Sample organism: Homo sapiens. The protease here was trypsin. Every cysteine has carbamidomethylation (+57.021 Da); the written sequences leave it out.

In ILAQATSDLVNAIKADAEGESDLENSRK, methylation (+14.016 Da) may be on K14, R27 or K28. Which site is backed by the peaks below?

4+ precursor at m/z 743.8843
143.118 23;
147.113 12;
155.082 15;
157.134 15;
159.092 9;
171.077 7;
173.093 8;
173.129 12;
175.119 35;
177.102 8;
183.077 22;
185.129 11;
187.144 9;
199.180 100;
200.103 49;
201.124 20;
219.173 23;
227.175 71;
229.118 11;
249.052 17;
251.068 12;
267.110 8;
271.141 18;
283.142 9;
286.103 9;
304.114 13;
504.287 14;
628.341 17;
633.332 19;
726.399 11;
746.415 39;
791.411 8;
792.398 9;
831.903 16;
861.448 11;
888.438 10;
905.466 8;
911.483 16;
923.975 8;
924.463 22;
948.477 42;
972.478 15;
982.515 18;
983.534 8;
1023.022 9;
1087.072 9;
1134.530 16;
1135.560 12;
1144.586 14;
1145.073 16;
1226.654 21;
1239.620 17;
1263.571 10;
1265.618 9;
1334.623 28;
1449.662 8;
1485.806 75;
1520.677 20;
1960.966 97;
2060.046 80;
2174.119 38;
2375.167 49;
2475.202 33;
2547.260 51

The modification is on K14: ILAQATSDLVNAIK[Methyl]ADAEGESDLENSRK. A fit to y6 at 746.415, y8 at 948.477 and y12 at 1334.623 is obtained with K14 and not with R27. y6 at 746.415, y8 at 948.477 and y12 at 1334.623 can be matched with the modification on K14, but not with it on K28.

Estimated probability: 90%
Assignments: 147.113 y1 | 155.082 internal-AT-18 | 157.134 internal-LA-28 | 173.093 internal-AT | 185.129 internal-LA | 199.180 a2 | 200.103 internal-AQ | 201.124 internal-DL-28 | 227.175 b2 | 229.118 internal-DL | 271.141 internal-AQA | 286.103 internal-TSD-18 | 304.114 internal-TSD | 504.287 y4 | 633.332 y5 | 746.415 y6 | 792.398 y22^3 | 831.903 y15^2 | 861.448 y7 | 888.438 y16^2 | 911.483 b18-17^2 | 923.975 y17^2 | 948.477 y8 | 972.478 y18-17^2 | 1087.072 y20^2 | 1134.530 y10 | 1135.560 y21-18^2 | 1144.586 y21^2 | 1263.571 y11 | 1265.618 y24-17^2 | 1334.623 y12 | 1449.662 y13 | 1520.677 y14 | 1960.966 y18 | 2060.046 y19 | 2375.167 y22 | 2547.260 y24